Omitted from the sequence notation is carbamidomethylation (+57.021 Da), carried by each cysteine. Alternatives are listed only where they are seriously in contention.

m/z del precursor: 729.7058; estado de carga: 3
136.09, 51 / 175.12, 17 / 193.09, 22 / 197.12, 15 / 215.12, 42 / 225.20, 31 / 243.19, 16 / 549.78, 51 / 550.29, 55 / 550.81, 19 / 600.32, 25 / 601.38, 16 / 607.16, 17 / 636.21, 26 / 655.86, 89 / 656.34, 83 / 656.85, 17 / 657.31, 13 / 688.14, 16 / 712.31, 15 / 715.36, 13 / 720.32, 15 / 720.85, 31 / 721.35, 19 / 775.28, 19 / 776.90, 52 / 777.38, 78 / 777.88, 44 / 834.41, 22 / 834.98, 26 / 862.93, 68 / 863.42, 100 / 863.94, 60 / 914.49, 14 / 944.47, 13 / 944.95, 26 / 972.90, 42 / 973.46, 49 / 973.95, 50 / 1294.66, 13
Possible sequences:
1. ELGYGDLEPDNIRDILAQR	99%
PTMs: none; Theoretical neutral mass: 2186.0968 Da; Precursor mass error: -0.5 ppm; Explained intensity: 48%; Backbone bonds with an ion: 11 of 18; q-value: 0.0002; From protein: Methionine synthase (Tery_2492, Q111X5); Observed mass: 2186.096 Da; Residues the ladder does not order: E1-L2, P9-D10, N11-R13, I15-Q18
Peak labels: y1 (175.12), y5 (600.32), y6 (715.36), y9(2+) (550.29), y11(2+) (655.86), y12(2+) (720.85), y13(2+) (777.38), y14(2+) (834.41), y15(2+) (863.42), y16(2+) (944.95), y17(2+) (973.46), b2 (243.19), b2-H2O (225.20), a2 (215.12), y10(2+) or a6 (607.16), Imm-Y (136.09)

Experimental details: The sample under study is from Trichodesmium erythraeum IMS101. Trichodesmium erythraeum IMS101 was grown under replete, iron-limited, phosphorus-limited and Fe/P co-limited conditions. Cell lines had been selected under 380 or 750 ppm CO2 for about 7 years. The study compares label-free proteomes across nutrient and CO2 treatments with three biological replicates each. Recorded for this sample: strain: IMS101. Enzyme used for proteolysis: trypsin. Source instrument: Orbitrap Fusion. Fragment tolerance: 0.5 m/z.